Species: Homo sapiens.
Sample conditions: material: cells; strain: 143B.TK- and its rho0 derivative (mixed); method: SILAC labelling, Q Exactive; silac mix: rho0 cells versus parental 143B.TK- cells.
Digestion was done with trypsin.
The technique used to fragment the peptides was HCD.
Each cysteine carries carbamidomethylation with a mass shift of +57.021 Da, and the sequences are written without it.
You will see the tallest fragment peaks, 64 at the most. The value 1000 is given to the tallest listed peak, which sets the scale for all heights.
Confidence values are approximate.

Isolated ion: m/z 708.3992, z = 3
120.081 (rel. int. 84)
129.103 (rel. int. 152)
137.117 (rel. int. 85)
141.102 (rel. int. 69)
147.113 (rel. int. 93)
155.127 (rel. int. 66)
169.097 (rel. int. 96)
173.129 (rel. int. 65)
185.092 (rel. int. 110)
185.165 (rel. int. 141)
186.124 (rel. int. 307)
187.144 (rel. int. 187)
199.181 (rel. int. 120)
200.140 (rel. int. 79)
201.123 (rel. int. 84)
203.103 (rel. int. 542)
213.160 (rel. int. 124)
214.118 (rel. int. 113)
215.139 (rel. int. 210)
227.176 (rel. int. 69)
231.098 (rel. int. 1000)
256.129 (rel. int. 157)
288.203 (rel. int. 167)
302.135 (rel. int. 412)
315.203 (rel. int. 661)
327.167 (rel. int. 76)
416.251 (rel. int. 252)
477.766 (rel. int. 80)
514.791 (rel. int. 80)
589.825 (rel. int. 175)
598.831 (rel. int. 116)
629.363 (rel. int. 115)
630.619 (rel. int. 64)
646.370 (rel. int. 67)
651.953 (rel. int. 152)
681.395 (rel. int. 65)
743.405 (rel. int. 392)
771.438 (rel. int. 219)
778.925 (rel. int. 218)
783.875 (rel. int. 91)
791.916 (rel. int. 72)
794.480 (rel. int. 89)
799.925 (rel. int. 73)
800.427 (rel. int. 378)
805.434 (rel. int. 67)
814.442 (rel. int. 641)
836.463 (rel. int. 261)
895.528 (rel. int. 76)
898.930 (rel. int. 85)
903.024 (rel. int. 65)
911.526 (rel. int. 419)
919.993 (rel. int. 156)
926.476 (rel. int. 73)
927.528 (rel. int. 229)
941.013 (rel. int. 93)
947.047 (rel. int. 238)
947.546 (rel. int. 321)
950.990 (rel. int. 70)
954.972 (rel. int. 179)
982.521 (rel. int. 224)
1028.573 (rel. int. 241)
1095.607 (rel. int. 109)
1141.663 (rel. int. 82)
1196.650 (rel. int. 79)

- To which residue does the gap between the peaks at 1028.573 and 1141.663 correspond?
  Peak-to-peak difference 113.090; matches leucine or isoleucine (L/I), residue mass 113.084.

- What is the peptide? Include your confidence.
  TEAPLAKDGVLTLANNVTPAK, almost certain

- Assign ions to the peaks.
  y1 (147.113); y3 (315.203); y4 (416.251); y6 (629.363); y7 (743.405); y8 (814.442); y9 (927.528); y10 (1028.573); y10++ (514.791); y11 (1141.663); y18++ (911.526); y19++ (947.047); b2 (231.098); b3 (302.135); b10 (982.521); b11 (1095.607); b12 (1196.650); b12++ (598.831); y1-H2O (129.103); y2-H2O (200.140); y2-NH3 (201.123); b12-H2O++ (589.825); b13-H2O++ (646.370); a2 (203.103); int(AP-CO) (141.102); int(AP) (169.097); int(VL-CO) (185.165); int(NV-CO) (186.124); int(LT-CO) (187.144); int(VL) (213.160); int(NV) (214.118); int(LT) (215.139); y19++ 13C (947.546)

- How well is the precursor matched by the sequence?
  We calculate m/z 708.3951, so the error is +5.8 ppm.